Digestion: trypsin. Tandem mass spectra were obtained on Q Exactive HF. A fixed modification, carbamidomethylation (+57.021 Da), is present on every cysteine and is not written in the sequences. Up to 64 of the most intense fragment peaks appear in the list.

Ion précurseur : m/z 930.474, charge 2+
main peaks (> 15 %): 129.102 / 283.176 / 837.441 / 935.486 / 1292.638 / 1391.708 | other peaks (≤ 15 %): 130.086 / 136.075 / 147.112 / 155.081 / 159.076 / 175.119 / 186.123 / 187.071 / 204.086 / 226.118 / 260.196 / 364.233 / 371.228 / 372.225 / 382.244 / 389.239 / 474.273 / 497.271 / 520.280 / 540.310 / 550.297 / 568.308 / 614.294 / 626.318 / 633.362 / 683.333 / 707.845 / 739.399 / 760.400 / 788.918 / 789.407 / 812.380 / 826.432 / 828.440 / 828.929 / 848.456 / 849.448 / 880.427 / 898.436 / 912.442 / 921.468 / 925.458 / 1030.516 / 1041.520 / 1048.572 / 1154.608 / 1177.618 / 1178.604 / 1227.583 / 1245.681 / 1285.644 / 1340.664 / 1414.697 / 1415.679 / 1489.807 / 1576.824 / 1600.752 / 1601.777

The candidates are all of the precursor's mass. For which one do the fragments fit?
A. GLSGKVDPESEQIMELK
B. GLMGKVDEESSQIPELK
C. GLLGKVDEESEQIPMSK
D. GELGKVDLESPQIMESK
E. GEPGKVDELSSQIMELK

GEPGKVDELSSQIMELK, candidate E. b and y ions that find a matching peak: 9 for A, 4 for B, 2 for C, 3 for D and 24 for E.

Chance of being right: 99%
Interpreted peaks:
129.102,y1-H2O
130.086,y1-NH3
147.112,y1
155.081,int(PG)
159.076,a2
186.123,int(GK)
187.071,b2
260.196,y2
283.176,int(PGK)
371.228,y3-H2O
382.244,int(PGKV)
389.239,y3
497.271,int(PGKVD)
520.280,y4
540.310,a6
550.297,b6-H2O
568.308,b6
614.294,b12^2
633.362,y5
683.333,b7
760.400,y13^2
788.918,y14^2
812.380,b8
828.440,y15-H2O^2
828.929,y15-NH3^2
837.441,y15^2
848.456,y7
921.468,precursor-H2O^2
925.458,b9
935.486,y8
1048.572,y9
1177.618,y10
1227.583,b12
1292.638,y11
1340.664,b13
1391.708,y12
1576.824,y14
1600.752,b15